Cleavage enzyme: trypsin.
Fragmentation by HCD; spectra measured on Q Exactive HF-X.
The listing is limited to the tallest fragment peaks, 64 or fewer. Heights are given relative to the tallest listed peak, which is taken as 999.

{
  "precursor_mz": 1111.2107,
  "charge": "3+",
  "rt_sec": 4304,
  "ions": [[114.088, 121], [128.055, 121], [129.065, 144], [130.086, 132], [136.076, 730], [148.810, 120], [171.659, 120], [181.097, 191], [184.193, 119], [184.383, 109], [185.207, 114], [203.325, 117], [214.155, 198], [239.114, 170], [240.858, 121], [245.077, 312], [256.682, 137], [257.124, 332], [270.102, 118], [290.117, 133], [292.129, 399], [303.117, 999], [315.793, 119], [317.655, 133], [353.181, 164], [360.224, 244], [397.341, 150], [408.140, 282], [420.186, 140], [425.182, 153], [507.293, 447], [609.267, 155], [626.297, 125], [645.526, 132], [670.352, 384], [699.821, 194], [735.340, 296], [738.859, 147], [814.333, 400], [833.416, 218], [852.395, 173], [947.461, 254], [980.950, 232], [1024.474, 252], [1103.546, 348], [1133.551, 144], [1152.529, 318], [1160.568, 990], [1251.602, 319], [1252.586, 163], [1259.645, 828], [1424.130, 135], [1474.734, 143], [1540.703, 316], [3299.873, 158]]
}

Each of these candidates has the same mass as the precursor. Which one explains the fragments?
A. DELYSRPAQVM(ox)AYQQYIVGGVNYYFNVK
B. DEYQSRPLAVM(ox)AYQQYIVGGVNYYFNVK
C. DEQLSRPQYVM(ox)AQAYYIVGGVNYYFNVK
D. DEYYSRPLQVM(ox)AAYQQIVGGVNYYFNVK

D: DEYYSRPLQVM(ox)AAYQQIVGGVNYYFNVK. Compare the matched b and y ions: 10 for A, 11 for B, 9 for C and 19 for D.

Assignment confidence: 0.99
Matched peaks: 130.086 = y(1)-NH3 | 136.076 = Imm-Y | 245.077 = b(2) | 257.124 = int. QQ | 290.117 = int. M(ox)AA | 292.129 = int. YQ | 360.224 = y(3) | 408.140 = b(3) | 420.186 = int. YQQ | 425.182 = int. YFN | 507.293 = y(4) | 626.297 = b(10)^2+ | 670.352 = y(5) | 699.821 = b(11)^2+ | 735.340 = b(12)^2+ | 814.333 = b(6) | 833.416 = y(6) | 852.395 = b(14)^2+ | 947.461 = y(7) | 1024.474 = b(8) | 1103.546 = y(9) | 1152.529 = b(9) | 1160.568 = y(10) | 1251.602 = b(10) | 1259.645 = y(11) | 1540.703 = b(13)